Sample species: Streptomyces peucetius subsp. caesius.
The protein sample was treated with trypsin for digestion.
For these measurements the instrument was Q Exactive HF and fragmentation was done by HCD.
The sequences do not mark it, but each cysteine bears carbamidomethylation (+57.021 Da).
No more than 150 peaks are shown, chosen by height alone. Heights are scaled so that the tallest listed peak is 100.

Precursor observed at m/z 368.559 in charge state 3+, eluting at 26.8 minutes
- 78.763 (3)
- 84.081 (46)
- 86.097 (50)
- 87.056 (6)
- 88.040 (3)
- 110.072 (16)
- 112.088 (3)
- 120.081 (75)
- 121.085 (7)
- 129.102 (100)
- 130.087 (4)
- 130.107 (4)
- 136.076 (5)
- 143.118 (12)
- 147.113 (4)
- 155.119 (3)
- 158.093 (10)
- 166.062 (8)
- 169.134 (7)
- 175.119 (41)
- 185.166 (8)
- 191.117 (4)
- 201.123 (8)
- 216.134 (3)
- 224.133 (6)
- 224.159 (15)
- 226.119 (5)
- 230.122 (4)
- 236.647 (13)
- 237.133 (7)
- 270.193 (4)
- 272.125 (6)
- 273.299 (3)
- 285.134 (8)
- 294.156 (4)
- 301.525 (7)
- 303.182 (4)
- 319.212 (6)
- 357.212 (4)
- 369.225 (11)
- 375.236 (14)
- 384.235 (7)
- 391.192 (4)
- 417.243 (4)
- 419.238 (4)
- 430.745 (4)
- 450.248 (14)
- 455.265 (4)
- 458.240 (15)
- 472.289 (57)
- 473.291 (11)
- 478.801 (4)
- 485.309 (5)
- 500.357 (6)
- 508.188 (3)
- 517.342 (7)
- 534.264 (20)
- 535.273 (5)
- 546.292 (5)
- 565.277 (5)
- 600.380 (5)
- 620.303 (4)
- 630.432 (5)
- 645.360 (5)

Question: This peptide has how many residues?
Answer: Number of residues: 9.

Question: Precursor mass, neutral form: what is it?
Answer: 1102.655 Da, the result of (m/z minus 1.00728) times 3.

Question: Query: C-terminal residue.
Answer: It is arginine (R).

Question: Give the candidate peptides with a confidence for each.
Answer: FKDLKPSLR
Confidence in the match: 99%

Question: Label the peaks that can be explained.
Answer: 84.081 = imm(K-NH3), 86.097 = imm(L/I), 88.040 = imm(D), 112.088 = imm(R-NH3), 120.081 = imm(F), 121.085 = imm(F) iso1, 158.093 = y1-NH3, 175.119 = y1, 236.647 = y4++, 270.193 = y2-H2O, 357.212 = int KDL, 375.236 = y3, 391.192 = b3, 455.265 = y4-NH3, 472.289 = y4, 473.291 = y4 iso1, 478.801 = y8++, 485.309 = int KDLK, 600.380 = y5

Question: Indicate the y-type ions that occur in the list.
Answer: y1, y3, y4, y5 and y8.

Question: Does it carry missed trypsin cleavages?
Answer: Yes; the enzyme missed 1, after K2.

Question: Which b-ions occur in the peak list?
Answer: b3.